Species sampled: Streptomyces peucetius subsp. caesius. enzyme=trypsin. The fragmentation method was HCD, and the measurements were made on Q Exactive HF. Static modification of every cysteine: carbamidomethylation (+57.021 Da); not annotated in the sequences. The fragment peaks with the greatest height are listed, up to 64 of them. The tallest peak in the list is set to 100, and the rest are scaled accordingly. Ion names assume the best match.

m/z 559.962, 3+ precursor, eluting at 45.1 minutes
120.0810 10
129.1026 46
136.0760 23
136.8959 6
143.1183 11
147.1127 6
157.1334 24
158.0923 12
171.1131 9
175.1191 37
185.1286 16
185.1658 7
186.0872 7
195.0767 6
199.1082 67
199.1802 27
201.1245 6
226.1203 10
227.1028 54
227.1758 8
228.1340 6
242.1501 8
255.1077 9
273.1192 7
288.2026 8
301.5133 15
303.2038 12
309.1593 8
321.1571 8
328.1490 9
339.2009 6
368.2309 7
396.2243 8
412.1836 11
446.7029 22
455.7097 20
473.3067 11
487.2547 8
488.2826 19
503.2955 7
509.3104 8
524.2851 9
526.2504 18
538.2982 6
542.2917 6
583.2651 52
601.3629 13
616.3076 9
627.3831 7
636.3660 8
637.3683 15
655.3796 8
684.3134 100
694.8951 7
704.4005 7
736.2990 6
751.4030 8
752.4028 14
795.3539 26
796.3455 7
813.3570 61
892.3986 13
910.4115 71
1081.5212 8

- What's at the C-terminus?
  Arginine, R.

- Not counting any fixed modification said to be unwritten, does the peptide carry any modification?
  Negative.

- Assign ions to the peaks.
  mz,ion
175.1191,y1+ +R
526.2504,y4+ +GMY
583.2651,y5+ +G
684.3134,y6+ +T
813.3570,y7+ +E
910.4115,y8+ +P
455.7097,y8++
227.1758,b2+ +IL
655.3796,b7+
158.0923,y1-NH3+
321.1571,y2-NH3+
795.3539,y7-H2O+
892.3986,y8-H2O+
446.7029,y8-H2O++
637.3683,b7-H2O+
199.1802,a2+
627.3831,a7+
143.1183,int. GI-CO
171.1131,int. GI
186.0872,int. QG
199.1082,int. PE-CO
227.1028,int. PE
242.1501,int. LQ
255.1077,int. QGS-H2O
273.1192,int. QGS
328.1490,int. PET
136.0760,imm Y

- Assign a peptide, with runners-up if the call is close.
  ILQGSVGIPETGGMYR
Certainty: 0.98

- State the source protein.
  Uncharacterized protein (OGH68_19295, A0ABY6IBS1), residues 90 to 105.

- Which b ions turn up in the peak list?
  b2 and b7.

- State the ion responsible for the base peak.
  The ion at m/z 684.3134 is y6+, corresponding to the last 6 residues (TGGMYR), charge 1+.

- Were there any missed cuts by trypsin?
  Zero missed sites.